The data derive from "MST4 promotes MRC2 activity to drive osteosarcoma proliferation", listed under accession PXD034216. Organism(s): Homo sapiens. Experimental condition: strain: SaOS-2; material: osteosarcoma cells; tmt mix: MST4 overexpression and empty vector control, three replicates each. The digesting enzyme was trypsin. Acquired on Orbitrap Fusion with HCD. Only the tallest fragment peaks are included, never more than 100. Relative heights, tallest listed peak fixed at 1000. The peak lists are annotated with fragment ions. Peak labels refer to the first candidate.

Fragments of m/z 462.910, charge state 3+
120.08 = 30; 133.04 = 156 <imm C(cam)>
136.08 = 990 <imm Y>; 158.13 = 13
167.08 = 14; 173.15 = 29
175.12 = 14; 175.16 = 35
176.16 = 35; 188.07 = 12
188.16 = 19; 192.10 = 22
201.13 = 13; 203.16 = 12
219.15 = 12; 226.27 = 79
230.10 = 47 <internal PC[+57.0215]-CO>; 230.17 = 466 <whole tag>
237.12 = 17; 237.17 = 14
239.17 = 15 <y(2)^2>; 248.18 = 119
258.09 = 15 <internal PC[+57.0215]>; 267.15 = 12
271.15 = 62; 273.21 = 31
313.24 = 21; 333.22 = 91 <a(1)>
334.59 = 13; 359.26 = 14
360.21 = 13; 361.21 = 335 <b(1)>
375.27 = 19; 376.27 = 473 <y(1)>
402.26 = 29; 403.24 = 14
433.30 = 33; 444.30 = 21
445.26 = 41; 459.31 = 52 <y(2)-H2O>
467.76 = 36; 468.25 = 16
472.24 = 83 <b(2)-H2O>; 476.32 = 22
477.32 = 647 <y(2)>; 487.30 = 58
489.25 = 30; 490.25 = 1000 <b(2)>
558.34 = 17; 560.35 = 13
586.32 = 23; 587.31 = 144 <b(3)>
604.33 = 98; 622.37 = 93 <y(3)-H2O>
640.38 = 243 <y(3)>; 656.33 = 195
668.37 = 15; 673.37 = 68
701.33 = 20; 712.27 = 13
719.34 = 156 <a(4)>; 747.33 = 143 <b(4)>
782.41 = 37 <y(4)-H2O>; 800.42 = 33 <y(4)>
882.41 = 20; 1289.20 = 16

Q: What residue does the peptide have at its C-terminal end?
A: K, that is, lysine.

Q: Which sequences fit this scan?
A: [+229.1629]-MEPC[+57.0215]YTK[+229.1629] (99%)

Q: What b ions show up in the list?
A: b1, b2, b3 and b4.